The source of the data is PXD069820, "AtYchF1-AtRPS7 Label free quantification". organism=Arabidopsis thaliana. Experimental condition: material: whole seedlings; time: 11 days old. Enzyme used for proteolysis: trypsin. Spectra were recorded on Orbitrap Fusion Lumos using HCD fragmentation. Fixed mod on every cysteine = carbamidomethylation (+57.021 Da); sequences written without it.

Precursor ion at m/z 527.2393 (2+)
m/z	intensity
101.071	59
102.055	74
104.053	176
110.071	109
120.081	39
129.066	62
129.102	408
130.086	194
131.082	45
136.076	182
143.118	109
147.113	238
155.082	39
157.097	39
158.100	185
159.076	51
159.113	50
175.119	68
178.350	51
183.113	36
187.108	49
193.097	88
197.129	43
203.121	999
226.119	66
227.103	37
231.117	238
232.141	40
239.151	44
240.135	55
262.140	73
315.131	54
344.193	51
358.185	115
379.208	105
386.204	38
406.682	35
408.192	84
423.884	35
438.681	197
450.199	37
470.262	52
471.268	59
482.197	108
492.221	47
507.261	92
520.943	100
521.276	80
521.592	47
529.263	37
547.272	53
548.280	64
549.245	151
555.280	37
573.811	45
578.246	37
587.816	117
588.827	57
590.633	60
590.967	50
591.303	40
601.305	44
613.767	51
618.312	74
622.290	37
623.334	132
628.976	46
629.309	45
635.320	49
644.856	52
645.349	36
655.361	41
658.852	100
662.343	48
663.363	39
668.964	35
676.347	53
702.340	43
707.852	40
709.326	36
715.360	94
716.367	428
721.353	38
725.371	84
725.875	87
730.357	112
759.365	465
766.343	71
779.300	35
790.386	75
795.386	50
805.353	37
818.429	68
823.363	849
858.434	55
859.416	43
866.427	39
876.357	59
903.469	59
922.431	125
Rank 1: MVGGSDVGGM[+15.9949]K
Confidence: 0.99
Close rivals: none in contention
Mods: oxidation on M10
Elemental formula: C41H72N12O16S2
Monoisotopic mass: 1052.4631 Da
Precursor mass error: +0.9 ppm
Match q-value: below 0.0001
Species: Arabidopsis thaliana
Assignments: [(147.113, "y1"), (408.192, "y4"), (507.261, "y5"), (622.290, "y6"), (709.326, "y7"), (766.343, "y8"), (823.363, "y9"), (922.431, "y10"), (231.117, "b2"), (129.102, "y1-H2O"), (130.086, "y1-NH3"), (344.193, "y4-CH4SO"), (702.340, "y8-CH4SO"), (759.365, "y9-CH4SO"), (805.353, "y9-H2O"), (858.434, "y10-CH4SO"), (203.121, "a2"), (104.053, "immonium M")]